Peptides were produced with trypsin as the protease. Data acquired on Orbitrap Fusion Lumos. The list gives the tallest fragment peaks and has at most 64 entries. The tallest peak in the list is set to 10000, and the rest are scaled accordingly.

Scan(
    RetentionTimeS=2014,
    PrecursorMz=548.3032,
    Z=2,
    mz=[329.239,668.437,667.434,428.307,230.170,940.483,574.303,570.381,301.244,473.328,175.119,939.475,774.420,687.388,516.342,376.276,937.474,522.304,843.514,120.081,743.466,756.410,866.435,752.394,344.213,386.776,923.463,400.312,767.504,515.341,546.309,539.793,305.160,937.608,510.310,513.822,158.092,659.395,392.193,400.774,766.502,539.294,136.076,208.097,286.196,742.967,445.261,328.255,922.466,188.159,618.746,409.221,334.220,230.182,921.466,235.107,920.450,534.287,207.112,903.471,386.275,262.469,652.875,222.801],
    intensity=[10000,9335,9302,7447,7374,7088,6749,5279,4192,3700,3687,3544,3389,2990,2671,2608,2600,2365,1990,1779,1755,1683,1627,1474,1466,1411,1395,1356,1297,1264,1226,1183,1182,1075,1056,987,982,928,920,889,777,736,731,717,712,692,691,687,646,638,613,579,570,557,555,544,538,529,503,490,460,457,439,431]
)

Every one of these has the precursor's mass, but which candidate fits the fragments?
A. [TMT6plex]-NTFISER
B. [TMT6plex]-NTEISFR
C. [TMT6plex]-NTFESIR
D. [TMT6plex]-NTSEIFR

Pick B, [TMT6plex]-NTEISFR. Counting the matched b and y ions gives 4 for A, 9 for B, 4 for C and 5 for D.

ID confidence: high
Identified fragments: 120.08 Imm-F; 158.09 y1-17; 175.12 y1; 230.17 intact tag; 305.16 y2-17; 344.21 b1; 392.19 y3-17; 409.22 y3; 445.26 b2; 522.30 y4; 539.29 p-18(2+); 539.79 p-17(2+); 546.31 a3; 574.30 b3; 659.40 a4; 687.39 b4; 752.39 y6; 756.41 b5-18; 774.42 b5; 903.47 b6-18